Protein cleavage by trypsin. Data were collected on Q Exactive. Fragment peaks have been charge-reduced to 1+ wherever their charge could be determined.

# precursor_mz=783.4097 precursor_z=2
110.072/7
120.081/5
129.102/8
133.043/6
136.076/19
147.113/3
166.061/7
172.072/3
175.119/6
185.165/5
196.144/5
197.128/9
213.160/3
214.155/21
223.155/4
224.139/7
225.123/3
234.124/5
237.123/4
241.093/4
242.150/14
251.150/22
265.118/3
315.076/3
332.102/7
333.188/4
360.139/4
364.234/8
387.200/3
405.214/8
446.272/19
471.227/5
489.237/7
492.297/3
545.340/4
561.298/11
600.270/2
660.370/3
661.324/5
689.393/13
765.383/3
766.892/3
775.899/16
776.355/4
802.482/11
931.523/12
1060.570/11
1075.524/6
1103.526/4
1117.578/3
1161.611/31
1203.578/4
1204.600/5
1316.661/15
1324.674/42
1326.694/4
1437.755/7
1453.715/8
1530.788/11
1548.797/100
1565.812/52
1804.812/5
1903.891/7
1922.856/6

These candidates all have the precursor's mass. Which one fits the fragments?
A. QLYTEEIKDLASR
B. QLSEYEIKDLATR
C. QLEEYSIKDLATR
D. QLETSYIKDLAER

Best fit: A
Counting the matched b and y ions gives 13 for A, 4 for B, 4 for C and 4 for D.

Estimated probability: 99%
Fragment annotation:
136.076: Y immonium
175.119: y(1)+
214.155: a(2)+
224.139: b(2)-H2O+
225.123: b(2)-NH3+
242.150: b(2)+
333.188: y(3)+
360.139: internal TEE
387.200: b(3)-H2O+
405.214: b(3)+
446.272: y(4)+
489.237: b(4)-NH3+
561.298: y(5)+
689.393: y(6)+
802.482: y(7)+
931.523: y(8)+
1060.570: y(9)+
1103.526: b(9)-NH3+
1161.611: y(10)+
1324.674: y(11)+
1437.755: y(12)+
1565.812: prec+